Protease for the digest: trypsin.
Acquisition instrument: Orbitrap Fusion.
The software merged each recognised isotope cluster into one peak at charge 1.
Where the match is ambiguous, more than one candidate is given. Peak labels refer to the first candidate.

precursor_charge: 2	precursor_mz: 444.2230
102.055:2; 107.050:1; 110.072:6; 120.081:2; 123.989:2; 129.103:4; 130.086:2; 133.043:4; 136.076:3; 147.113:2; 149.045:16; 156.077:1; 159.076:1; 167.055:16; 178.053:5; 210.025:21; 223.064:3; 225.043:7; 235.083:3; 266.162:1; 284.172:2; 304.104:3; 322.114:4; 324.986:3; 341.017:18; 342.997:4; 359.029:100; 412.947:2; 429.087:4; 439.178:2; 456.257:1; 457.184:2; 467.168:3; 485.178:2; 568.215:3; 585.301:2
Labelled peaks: 147.11: y1 +K, 129.10: y1-H2O, 130.09: y1-NH3, 159.08: a2, 110.07: imm. H, 120.08: imm. F
Candidate: DAFHAAQK, probability 60%